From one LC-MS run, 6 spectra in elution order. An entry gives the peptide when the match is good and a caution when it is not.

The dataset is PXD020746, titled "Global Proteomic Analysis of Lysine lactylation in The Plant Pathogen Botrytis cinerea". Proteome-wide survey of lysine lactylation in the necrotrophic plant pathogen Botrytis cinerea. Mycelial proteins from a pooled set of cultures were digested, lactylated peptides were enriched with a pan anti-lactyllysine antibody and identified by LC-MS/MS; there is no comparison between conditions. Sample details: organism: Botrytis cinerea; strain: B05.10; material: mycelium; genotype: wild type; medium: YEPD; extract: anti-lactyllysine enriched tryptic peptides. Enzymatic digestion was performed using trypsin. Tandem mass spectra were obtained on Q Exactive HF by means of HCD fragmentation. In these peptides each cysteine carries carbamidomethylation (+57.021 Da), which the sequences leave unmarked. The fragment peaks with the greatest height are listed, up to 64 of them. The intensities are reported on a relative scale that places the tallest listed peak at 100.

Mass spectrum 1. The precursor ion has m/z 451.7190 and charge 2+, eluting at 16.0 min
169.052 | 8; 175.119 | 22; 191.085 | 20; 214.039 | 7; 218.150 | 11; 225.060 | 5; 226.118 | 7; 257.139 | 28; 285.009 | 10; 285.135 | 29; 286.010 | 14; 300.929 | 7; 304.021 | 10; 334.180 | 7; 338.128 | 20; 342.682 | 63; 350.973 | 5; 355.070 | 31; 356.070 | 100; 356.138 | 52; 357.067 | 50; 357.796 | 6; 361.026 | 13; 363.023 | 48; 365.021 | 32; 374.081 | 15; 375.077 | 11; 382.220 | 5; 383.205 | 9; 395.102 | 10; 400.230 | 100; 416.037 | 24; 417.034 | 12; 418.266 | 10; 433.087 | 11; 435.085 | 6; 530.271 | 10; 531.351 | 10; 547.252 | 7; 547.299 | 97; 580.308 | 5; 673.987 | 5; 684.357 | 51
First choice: SMHFPQR
Est. probability: 95%
Lower-ranked matches: none close
Marked peaks:
169.052 | 8 [n/a]; 175.119 | 22 [y1]; 191.085 | 20 [a2]; 214.039 | 7 [n/a]; 218.150 | 11 [n/a]; 225.060 | 5 [n/a]; 226.118 | 7 [PQ internal]; 257.139 | 28 [HF-CO internal]; 285.009 | 10 [n/a]; 285.135 | 29 [HF internal]; 286.010 | 14 [n/a]; 300.929 | 7 [n/a]; 304.021 | 10 [n/a]; 334.180 | 7 [n/a]; 338.128 | 20 [b3-H2O]; 342.682 | 63 [y5^2]; 350.973 | 5 [n/a]; 355.070 | 31 [n/a]; 356.070 | 100 [n/a]; 356.138 | 52 [b3]; 357.067 | 50 [n/a]; 357.796 | 6 [n/a]; 361.026 | 13 [n/a]; 363.023 | 48 [n/a]; 365.021 | 32 [n/a]; 374.081 | 15 [n/a]; 375.077 | 11 [n/a]; 382.220 | 5 [y3-H2O]; 383.205 | 9 [y3-NH3]; 395.102 | 10 [n/a]; 400.230 | 100 [y3]; 416.037 | 24 [n/a]; 417.034 | 12 [n/a]; 418.266 | 10 [n/a]; 433.087 | 11 [n/a]; 435.085 | 6 [n/a]; 530.271 | 10 [y4-NH3]; 531.351 | 10 [n/a]; 547.252 | 7 [n/a]; 547.299 | 97 [y4]; 580.308 | 5 [n/a]; 673.987 | 5 [n/a]; 684.357 | 51 [y5]

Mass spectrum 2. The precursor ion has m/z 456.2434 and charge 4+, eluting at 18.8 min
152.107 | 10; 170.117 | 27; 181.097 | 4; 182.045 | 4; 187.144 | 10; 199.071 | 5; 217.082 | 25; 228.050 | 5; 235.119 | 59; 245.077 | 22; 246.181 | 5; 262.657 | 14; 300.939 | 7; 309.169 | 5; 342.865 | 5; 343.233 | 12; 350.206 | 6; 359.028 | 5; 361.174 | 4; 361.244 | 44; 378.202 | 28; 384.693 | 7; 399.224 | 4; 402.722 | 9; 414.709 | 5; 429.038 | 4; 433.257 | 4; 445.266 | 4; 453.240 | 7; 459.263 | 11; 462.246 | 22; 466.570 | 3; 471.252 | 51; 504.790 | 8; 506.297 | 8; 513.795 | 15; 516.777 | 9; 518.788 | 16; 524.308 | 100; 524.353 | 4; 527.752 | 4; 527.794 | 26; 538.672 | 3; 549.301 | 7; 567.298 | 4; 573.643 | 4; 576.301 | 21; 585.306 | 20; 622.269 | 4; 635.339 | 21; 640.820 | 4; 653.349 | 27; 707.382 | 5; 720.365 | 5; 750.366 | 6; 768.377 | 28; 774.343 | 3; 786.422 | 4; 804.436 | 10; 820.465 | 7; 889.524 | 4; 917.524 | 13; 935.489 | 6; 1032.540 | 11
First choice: HPSKPHLSGLDEYK[hydroxyisobutyryl]K
Est. probability: 65%
Lower-ranked matches: HPSKPHLSGLDEYKK[hydroxyisobutyryl], probability 25%
Marked peaks for the first candidate:
152.107 | 10 [n/a]; 170.117 | 27 [n/a]; 181.097 | 4 [n/a]; 182.045 | 4 [n/a]; 187.144 | 10 [n/a]; 199.071 | 5 [n/a]; 217.082 | 25 [DE-CO internal]; 228.050 | 5 [n/a]; 235.119 | 59 [b2]; 245.077 | 22 [DE internal]; 246.181 | 5 [n/a]; 262.657 | 14 [y3^2]; 300.939 | 7 [n/a]; 309.169 | 5 [n/a]; 342.865 | 5 [n/a]; 343.233 | 12 [y2-H2O]; 350.206 | 6 [YK[hydroxyisobutyryl]-CO internal]; 359.028 | 5 [n/a]; 361.174 | 4 [n/a]; 361.244 | 44 [y2]; 378.202 | 28 [YK[hydroxyisobutyryl] internal]; 384.693 | 7 [y5^2]; 399.224 | 4 [b7^2]; 402.722 | 9 [n/a]; 414.709 | 5 [n/a]; 429.038 | 4 [n/a]; 433.257 | 4 [n/a]; 445.266 | 4 [n/a]; 453.240 | 7 [n/a]; 459.263 | 11 [n/a]; 462.246 | 22 [b9-H2O^2]; 466.570 | 3 [n/a]; 471.252 | 51 [b9^2]; 504.790 | 8 [n/a]; 506.297 | 8 [y3-H2O]; 513.795 | 15 [n/a]; 516.777 | 9 [n/a]; 518.788 | 16 [b10-H2O^2]; 524.308 | 100 [y3]; 524.353 | 4 [n/a]; 527.752 | 4 [n/a]; 527.794 | 26 [b10^2]; 538.672 | 3 [n/a]; 549.301 | 7 [n/a]; 567.298 | 4 [n/a]; 573.643 | 4 [n/a]; 576.301 | 21 [b11-H2O^2]; 585.306 | 20 [b11^2]; 622.269 | 4 [DEYK[hydroxyisobutyryl] internal]; 635.339 | 21 [y4-H2O]; 640.820 | 4 [b12-H2O^2]; 653.349 | 27 [y4]; 707.382 | 5 [n/a]; 720.365 | 5 [n/a]; 750.366 | 6 [y5-H2O]; 768.377 | 28 [y5]; 774.343 | 3 [n/a]; 786.422 | 4 [n/a]; 804.436 | 10 [n/a]; 820.465 | 7 [n/a]; 889.524 | 4 [n/a]; 917.524 | 13 [n/a]; 935.489 | 6 [n/a]; 1032.540 | 11 [n/a]

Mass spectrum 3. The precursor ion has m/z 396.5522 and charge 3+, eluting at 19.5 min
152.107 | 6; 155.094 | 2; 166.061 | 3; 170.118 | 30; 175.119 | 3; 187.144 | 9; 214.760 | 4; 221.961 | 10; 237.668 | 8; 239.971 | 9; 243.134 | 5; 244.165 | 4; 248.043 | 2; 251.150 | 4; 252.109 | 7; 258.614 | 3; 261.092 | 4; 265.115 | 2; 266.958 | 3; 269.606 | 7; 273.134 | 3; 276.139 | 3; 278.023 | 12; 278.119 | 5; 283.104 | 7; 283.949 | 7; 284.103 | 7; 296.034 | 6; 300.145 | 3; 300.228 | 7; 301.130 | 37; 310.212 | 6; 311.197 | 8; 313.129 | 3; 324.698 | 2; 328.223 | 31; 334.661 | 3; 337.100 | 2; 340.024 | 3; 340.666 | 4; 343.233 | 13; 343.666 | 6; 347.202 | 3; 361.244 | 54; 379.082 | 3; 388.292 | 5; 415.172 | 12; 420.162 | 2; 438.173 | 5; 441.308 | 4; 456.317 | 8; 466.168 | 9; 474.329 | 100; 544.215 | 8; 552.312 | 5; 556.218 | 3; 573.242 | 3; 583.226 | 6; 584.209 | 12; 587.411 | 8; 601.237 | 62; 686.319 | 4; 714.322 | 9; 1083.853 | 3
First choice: YHNEGILKK[hydroxyisobutyryl]
Est. probability: 55%
Lower-ranked matches: YHNEGILK[hydroxyisobutyryl]K, probability 35%
Marked peaks for the first candidate:
152.107 | 6 [n/a]; 155.094 | 2 [n/a]; 166.061 | 3 [n/a]; 170.118 | 30 [n/a]; 175.119 | 3 [n/a]; 187.144 | 9 [n/a]; 214.760 | 4 [n/a]; 221.961 | 10 [n/a]; 237.668 | 8 [y3^2]; 239.971 | 9 [n/a]; 243.134 | 5 [n/a]; 244.165 | 4 [n/a]; 248.043 | 2 [n/a]; 251.150 | 4 [n/a]; 252.109 | 7 [HN internal]; 258.614 | 3 [n/a]; 261.092 | 4 [n/a]; 265.115 | 2 [n/a]; 266.958 | 3 [n/a]; 269.606 | 7 [n/a]; 273.134 | 3 [a2]; 276.139 | 3 [n/a]; 278.023 | 12 [n/a]; 278.119 | 5 [n/a]; 283.104 | 7 [n/a]; 283.949 | 7 [n/a]; 284.103 | 7 [n/a]; 296.034 | 6 [n/a]; 300.145 | 3 [n/a]; 300.228 | 7 [n/a]; 301.130 | 37 [b2]; 310.212 | 6 [n/a]; 311.197 | 8 [n/a]; 313.129 | 3 [n/a]; 324.698 | 2 [n/a]; 328.223 | 31 [n/a]; 334.661 | 3 [n/a]; 337.100 | 2 [n/a]; 340.024 | 3 [n/a]; 340.666 | 4 [n/a]; 343.233 | 13 [y2-H2O]; 343.666 | 6 [n/a]; 347.202 | 3 [n/a]; 361.244 | 54 [y2]; 379.082 | 3 [n/a]; 388.292 | 5 [n/a]; 415.172 | 12 [b3]; 420.162 | 2 [n/a]; 438.173 | 5 [HNEG internal]; 441.308 | 4 [n/a]; 456.317 | 8 [y3-H2O]; 466.168 | 9 [n/a]; 474.329 | 100 [y3]; 544.215 | 8 [b4]; 552.312 | 5 [n/a]; 556.218 | 3 [n/a]; 573.242 | 3 [a5]; 583.226 | 6 [b5-H2O]; 584.209 | 12 [b5-NH3]; 587.411 | 8 [y4]; 601.237 | 62 [b5]; 686.319 | 4 [n/a]; 714.322 | 9 [b6]; 1083.853 | 3 [n/a]

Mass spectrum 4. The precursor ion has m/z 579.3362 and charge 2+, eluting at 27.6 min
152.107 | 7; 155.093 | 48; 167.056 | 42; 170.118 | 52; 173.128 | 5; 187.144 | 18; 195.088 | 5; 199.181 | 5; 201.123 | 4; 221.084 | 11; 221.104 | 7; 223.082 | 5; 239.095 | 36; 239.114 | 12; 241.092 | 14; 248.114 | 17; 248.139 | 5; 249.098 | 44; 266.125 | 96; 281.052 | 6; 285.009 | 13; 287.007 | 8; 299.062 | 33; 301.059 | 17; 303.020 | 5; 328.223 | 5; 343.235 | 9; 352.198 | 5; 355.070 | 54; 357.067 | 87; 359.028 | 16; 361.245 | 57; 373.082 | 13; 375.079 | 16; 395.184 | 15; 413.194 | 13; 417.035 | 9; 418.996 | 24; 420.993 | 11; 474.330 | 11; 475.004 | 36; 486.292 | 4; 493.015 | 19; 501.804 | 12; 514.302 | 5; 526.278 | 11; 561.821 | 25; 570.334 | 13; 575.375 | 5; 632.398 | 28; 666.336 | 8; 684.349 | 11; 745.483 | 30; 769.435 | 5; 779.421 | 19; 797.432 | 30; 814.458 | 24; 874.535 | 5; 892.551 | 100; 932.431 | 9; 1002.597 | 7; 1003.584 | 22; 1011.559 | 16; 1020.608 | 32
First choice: HQFLGTLK[hydroxyisobutyryl]K
Est. probability: 85%
Lower-ranked matches: HQFLGTLKK[hydroxyisobutyryl], probability 5%
Marked peaks for the first candidate:
152.107 | 7 [n/a]; 155.093 | 48 [n/a]; 167.056 | 42 [n/a]; 170.118 | 52 [n/a]; 173.128 | 5 [n/a]; 187.144 | 18 [n/a]; 195.088 | 5 [n/a]; 199.181 | 5 [n/a]; 201.123 | 4 [n/a]; 221.084 | 11 [n/a]; 221.104 | 7 [n/a]; 223.082 | 5 [n/a]; 239.095 | 36 [n/a]; 239.114 | 12 [n/a]; 241.092 | 14 [n/a]; 248.114 | 17 [b2-H2O]; 248.139 | 5 [n/a]; 249.098 | 44 [b2-NH3]; 266.125 | 96 [b2]; 281.052 | 6 [n/a]; 285.009 | 13 [n/a]; 287.007 | 8 [n/a]; 299.062 | 33 [n/a]; 301.059 | 17 [n/a]; 303.020 | 5 [n/a]; 328.223 | 5 [LK[hydroxyisobutyryl] internal]; 343.235 | 9 [y2-H2O]; 352.198 | 5 [n/a]; 355.070 | 54 [n/a]; 357.067 | 87 [n/a]; 359.028 | 16 [n/a]; 361.245 | 57 [y2]; 373.082 | 13 [n/a]; 375.079 | 16 [n/a]; 395.184 | 15 [b3-H2O]; 413.194 | 13 [b3]; 417.035 | 9 [n/a]; 418.996 | 24 [n/a]; 420.993 | 11 [n/a]; 474.330 | 11 [y3]; 475.004 | 36 [n/a]; 486.292 | 4 [GTLK[hydroxyisobutyryl] internal]; 493.015 | 19 [n/a]; 501.804 | 12 [y8-H2O^2]; 514.302 | 5 [n/a]; 526.278 | 11 [b4]; 561.821 | 25 [n/a]; 570.334 | 13 [parent-H2O^2]; 575.375 | 5 [y4]; 632.398 | 28 [y5]; 666.336 | 8 [b6-H2O]; 684.349 | 11 [b6]; 745.483 | 30 [y6]; 769.435 | 5 [a7]; 779.421 | 19 [b7-H2O]; 797.432 | 30 [b7]; 814.458 | 24 [n/a]; 874.535 | 5 [y7-H2O]; 892.551 | 100 [y7]; 932.431 | 9 [n/a]; 1002.597 | 7 [y8-H2O]; 1003.584 | 22 [y8-NH3]; 1011.559 | 16 [b8]; 1020.608 | 32 [y8]

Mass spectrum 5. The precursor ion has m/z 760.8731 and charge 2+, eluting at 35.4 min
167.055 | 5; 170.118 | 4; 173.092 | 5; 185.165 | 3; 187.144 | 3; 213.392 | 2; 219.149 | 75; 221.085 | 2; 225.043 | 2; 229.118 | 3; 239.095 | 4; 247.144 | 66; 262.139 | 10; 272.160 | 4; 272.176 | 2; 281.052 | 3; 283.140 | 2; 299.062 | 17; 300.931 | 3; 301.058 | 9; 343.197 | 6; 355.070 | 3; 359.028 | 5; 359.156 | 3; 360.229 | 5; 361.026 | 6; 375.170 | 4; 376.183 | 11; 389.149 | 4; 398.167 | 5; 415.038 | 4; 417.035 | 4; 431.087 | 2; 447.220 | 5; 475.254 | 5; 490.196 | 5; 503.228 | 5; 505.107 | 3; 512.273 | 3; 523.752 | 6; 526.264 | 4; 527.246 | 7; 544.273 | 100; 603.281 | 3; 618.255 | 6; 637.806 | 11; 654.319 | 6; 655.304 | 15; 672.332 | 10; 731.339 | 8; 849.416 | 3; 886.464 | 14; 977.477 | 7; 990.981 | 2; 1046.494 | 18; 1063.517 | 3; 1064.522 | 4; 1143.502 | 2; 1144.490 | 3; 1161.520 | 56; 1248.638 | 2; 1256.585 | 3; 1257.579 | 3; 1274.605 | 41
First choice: FVIDCK[hydroxyisobutyryl]QPANDK
Est. probability: 90%
Lower-ranked matches: none close
Marked peaks:
167.055 | 5 [n/a]; 170.118 | 4 [n/a]; 173.092 | 5 [n/a]; 185.165 | 3 [n/a]; 187.144 | 3 [n/a]; 213.392 | 2 [n/a]; 219.149 | 75 [a2]; 221.085 | 2 [n/a]; 225.043 | 2 [n/a]; 229.118 | 3 [ID internal]; 239.095 | 4 [n/a]; 247.144 | 66 [b2]; 262.139 | 10 [y2]; 272.160 | 4 [n/a]; 272.176 | 2 [n/a]; 281.052 | 3 [n/a]; 283.140 | 2 [PAN internal]; 299.062 | 17 [n/a]; 300.931 | 3 [n/a]; 301.058 | 9 [n/a]; 343.197 | 6 [K[hydroxyisobutyryl]Q internal]; 355.070 | 3 [n/a]; 359.028 | 5 [n/a]; 359.156 | 3 [y3-NH3]; 360.229 | 5 [b3]; 361.026 | 6 [n/a]; 375.170 | 4 [CK[hydroxyisobutyryl] internal]; 376.183 | 11 [y3]; 389.149 | 4 [IDC internal]; 398.167 | 5 [PAND internal]; 415.038 | 4 [n/a]; 417.035 | 4 [n/a]; 431.087 | 2 [n/a]; 447.220 | 5 [y4]; 475.254 | 5 [b4]; 490.196 | 5 [DCK[hydroxyisobutyryl] internal]; 503.228 | 5 [CK[hydroxyisobutyryl]Q internal]; 505.107 | 3 [n/a]; 512.273 | 3 [n/a]; 523.752 | 6 [y8^2]; 526.264 | 4 [y5-H2O]; 527.246 | 7 [y5-NH3]; 544.273 | 100 [y5]; 603.281 | 3 [IDCK[hydroxyisobutyryl] internal]; 618.255 | 6 [DCK[hydroxyisobutyryl]Q internal]; 637.806 | 11 [y10^2]; 654.319 | 6 [y6-H2O]; 655.304 | 15 [y6-NH3]; 672.332 | 10 [y6]; 731.339 | 8 [n/a]; 849.416 | 3 [b6]; 886.464 | 14 [y7]; 977.477 | 7 [b7]; 990.981 | 2 [n/a]; 1046.494 | 18 [y8]; 1063.517 | 3 [n/a]; 1064.522 | 4 [n/a]; 1143.502 | 2 [y9-H2O]; 1144.490 | 3 [y9-NH3]; 1161.520 | 56 [y9]; 1248.638 | 2 [n/a]; 1256.585 | 3 [y10-H2O]; 1257.579 | 3 [y10-NH3]; 1274.605 | 41 [y10]

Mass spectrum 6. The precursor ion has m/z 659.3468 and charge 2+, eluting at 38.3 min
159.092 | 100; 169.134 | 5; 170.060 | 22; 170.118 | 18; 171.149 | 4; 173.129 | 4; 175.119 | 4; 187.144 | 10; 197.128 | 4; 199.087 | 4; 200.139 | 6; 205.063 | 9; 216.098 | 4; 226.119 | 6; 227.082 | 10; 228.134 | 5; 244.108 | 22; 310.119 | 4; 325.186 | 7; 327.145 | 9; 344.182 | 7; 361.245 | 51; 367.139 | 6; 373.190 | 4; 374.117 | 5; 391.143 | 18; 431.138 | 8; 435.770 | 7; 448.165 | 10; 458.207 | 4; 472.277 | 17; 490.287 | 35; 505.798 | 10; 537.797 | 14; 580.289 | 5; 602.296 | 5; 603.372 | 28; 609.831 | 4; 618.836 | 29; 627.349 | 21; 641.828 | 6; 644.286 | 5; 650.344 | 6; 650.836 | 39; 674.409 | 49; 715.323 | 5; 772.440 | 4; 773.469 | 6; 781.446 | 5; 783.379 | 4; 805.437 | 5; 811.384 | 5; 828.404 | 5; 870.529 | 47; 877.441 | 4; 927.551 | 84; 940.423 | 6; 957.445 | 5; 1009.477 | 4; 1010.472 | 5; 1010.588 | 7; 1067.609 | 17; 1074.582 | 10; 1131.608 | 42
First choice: WGM[Oxidation]GPVAIEKK[hydroxyisobutyryl]
Est. probability: 50%
Lower-ranked matches: WGM[Oxidation]GPVAIEK[hydroxyisobutyryl]K, probability 40%
Marked peaks for the first candidate:
159.092 | 100 [imm W]; 169.134 | 5 [PV-CO internal]; 170.060 | 22 [n/a]; 170.118 | 18 [n/a]; 171.149 | 4 [n/a]; 173.129 | 4 [n/a]; 175.119 | 4 [n/a]; 187.144 | 10 [n/a]; 197.128 | 4 [PV internal]; 199.087 | 4 [n/a]; 200.139 | 6 [n/a]; 205.063 | 9 [GM[Oxidation] internal]; 216.098 | 4 [n/a]; 226.119 | 6 [n/a]; 227.082 | 10 [n/a]; 228.134 | 5 [n/a]; 244.108 | 22 [b2]; 310.119 | 4 [n/a]; 325.186 | 7 [GPVA internal]; 327.145 | 9 [b3-CH4SO]; 344.182 | 7 [n/a]; 361.245 | 51 [y2]; 367.139 | 6 [n/a]; 373.190 | 4 [n/a]; 374.117 | 5 [n/a]; 391.143 | 18 [b3]; 431.138 | 8 [n/a]; 435.770 | 7 [y7^2]; 448.165 | 10 [b4]; 458.207 | 4 [n/a]; 472.277 | 17 [y3-H2O]; 490.287 | 35 [y3]; 505.798 | 10 [y9-CH4SO^2]; 537.797 | 14 [y9^2]; 580.289 | 5 [b6-CH4SO]; 602.296 | 5 [n/a]; 603.372 | 28 [y4]; 609.831 | 4 [n/a]; 618.836 | 29 [n/a]; 627.349 | 21 [parent-CH4SO^2]; 641.828 | 6 [n/a]; 644.286 | 5 [b6]; 650.344 | 6 [parent-H2O^2]; 650.836 | 39 [parent-NH3^2]; 674.409 | 49 [y5]; 715.323 | 5 [b7]; 772.440 | 4 [n/a]; 773.469 | 6 [y6]; 781.446 | 5 [n/a]; 783.379 | 4 [n/a]; 805.437 | 5 [n/a]; 811.384 | 5 [n/a]; 828.404 | 5 [b8]; 870.529 | 47 [y7]; 877.441 | 4 [n/a]; 927.551 | 84 [y8]; 940.423 | 6 [n/a]; 957.445 | 5 [b9]; 1009.477 | 4 [n/a]; 1010.472 | 5 [n/a]; 1010.588 | 7 [y9-CH4SO]; 1067.609 | 17 [y10-CH4SO]; 1074.582 | 10 [y9]; 1131.608 | 42 [y10]